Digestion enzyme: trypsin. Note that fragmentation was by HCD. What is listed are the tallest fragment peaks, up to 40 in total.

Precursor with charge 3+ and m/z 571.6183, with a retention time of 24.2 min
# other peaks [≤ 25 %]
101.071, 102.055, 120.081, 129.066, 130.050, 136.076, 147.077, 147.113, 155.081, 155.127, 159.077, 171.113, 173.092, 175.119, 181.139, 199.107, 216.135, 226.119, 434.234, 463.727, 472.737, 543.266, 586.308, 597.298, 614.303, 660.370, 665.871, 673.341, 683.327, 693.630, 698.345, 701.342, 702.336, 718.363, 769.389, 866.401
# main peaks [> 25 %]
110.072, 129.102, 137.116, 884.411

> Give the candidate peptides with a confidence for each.
REAWASKDATYTSAR
Confidence: very strong, 99%

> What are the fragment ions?
- 102.055: imm. E
- 136.076: imm. Y
- 175.119: y1
- 434.234: y4
- 463.727: b8-H2O 2+
- 472.737: b8 2+
- 543.266: b4
- 586.308: a5
- 597.298: y5
- 614.303: b5
- 673.341: a6
- 683.327: b6-H2O
- 698.345: y6
- 701.342: b6
- 769.389: y7
- 866.401: y8-H2O
- 884.411: y8